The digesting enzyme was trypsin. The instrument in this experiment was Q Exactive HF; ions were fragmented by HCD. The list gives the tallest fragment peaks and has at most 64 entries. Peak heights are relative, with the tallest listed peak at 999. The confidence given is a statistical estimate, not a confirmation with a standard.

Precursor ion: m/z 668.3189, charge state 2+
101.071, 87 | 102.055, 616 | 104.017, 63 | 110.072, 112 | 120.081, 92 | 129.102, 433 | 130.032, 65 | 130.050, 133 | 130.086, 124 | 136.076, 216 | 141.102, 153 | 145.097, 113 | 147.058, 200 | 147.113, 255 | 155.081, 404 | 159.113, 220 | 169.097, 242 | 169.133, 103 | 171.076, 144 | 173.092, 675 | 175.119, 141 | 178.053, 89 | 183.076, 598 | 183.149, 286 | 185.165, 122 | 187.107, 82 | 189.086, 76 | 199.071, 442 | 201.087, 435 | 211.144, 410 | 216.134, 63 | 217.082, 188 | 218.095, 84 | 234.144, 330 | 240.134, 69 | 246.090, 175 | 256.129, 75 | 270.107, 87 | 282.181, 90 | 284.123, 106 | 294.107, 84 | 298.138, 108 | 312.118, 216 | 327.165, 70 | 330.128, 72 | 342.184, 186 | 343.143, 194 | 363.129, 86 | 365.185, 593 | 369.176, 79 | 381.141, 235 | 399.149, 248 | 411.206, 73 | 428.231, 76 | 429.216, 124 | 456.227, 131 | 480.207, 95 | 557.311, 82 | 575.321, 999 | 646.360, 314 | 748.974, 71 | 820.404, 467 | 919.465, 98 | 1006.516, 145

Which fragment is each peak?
{"a1": 102.055, "y1-H2O": 129.102, "y1-NH3": 130.086, "int AP-CO": 141.102, "y1": 147.113, "int SV-CO": 159.113, "int AP": 169.097, "a2": 173.092, "b2-H2O": 183.076, "int PI-CO": 183.149, "int SV": 187.107, "int ES-CO": 189.086, "int ES-H2O": 199.071, "b2": 201.087, "int PI": 211.144, "y2-H2O": 216.134, "int ES": 217.082, "int C[Propionamide]A-CO": 218.095, "y2": 234.144, "int C[Propionamide]A": 246.090, "int API": 282.181, "b3-H2O": 312.118, "b3": 330.128, "int PIM": 342.184, "int C[Propionamide]AP": 343.143, "y3": 365.185, "b4-H2O": 399.149, "int PIMS": 429.216, "int C[Propionamide]API": 456.227, "y5-H2O": 557.311, "y5": 575.321, "y6": 646.360, "y7": 820.404, "y8": 919.465}

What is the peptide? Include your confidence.
#1 EAESVC[Propionamide]APIMSK (prob. 90%)

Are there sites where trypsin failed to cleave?
None.

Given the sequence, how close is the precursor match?
Error in ppm: +1.7 (calculated m/z 668.3178).